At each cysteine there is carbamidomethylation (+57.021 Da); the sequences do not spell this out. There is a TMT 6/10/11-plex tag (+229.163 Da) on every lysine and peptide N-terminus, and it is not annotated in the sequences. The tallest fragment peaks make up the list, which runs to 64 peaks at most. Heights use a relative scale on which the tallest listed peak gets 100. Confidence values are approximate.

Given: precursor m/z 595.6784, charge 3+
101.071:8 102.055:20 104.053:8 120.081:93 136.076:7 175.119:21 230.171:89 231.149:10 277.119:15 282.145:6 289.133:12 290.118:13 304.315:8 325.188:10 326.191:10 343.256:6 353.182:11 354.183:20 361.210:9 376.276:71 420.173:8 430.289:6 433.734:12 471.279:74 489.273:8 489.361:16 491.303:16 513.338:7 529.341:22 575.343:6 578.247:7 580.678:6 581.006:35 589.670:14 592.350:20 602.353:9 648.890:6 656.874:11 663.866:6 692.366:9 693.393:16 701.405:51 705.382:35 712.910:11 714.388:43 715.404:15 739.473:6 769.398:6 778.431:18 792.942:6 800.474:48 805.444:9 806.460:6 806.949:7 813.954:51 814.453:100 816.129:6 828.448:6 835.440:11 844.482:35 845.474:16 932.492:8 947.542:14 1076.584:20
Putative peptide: no confident match
Neutral mass: 1784.013 Da

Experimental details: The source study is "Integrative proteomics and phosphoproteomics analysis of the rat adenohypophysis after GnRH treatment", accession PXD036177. Organism(s): Rattus norvegicus. Conditions of this sample: material: adenohypophysis; multiplexed conditions: negative control and GnRH (gonadorelin) treated. The sample was digested using trypsin. The fragmentation method was HCD, and the measurements were made on Q Exactive HF.